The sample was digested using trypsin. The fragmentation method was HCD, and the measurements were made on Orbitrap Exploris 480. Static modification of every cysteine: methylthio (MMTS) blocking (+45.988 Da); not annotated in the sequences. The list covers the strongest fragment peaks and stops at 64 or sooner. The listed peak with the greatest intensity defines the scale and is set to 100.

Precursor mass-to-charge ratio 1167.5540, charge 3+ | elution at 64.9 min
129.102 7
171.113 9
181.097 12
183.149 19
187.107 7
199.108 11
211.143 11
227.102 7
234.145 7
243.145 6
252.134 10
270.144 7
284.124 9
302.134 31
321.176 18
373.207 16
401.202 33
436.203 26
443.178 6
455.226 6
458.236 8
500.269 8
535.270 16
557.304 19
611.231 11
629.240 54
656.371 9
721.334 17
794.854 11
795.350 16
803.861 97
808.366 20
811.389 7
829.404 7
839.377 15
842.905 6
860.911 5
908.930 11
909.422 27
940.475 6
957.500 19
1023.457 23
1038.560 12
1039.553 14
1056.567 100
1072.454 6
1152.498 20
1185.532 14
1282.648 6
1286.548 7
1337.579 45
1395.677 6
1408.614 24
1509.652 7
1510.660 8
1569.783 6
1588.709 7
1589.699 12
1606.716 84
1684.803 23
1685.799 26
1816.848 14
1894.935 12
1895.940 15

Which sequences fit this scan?
VSDVVSQNKVPESEADPLPTAGQENTSGEVDSSK (confidence 99%)

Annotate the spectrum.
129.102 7 y1-18
171.113 9 int(PT-28)
181.097 12 int(PT-18)
183.149 19 int(PL-28)
187.107 7 b2
199.108 11 int(PT)
211.143 11 int(PL)
227.102 7 int(PE)
234.145 7 y2
243.145 6 int(NK)
252.134 10 int(PTA-18)
270.144 7 int(PTA)
284.124 9 b3-18
302.134 31 b3
321.176 18 y3
373.207 16 a4
401.202 33 b4
436.203 26 y4
443.178 6 int(PESE)
455.226 6 int(PTAGQ)
458.236 8 int(SQNK)
500.269 8 b5
535.270 16 y5
557.304 19 none
611.231 11 none
629.240 54 int(PESEAD)
656.371 9 none
721.334 17 y7
794.854 11 y16-18(2+)
795.350 16 y16-17(2+)
803.861 97 y16(2+)
808.366 20 y8
811.389 7 b8-18
829.404 7 b8
839.377 15 none
842.905 6 b16(2+)
860.911 5 none
908.930 11 y18(2+)
909.422 27 y9
940.475 6 b9-17
957.500 19 b9
1023.457 23 y10
1038.560 12 b10-18
1039.553 14 none
1056.567 100 b10
1072.454 6 none
1152.498 20 y11
1185.532 14 none
1282.648 6 none
1286.548 7 none
1337.579 45 y13
1395.677 6 none
1408.614 24 y14
1509.652 7 y15
1510.660 8 y15 M+1
1569.783 6 b15
1588.709 7 y16-18
1589.699 12 y16-17
1606.716 84 y16
1684.803 23 b16
1685.799 26 b16 M+1
1816.848 14 y18
1894.935 12 b18
1895.940 15 b18 M+1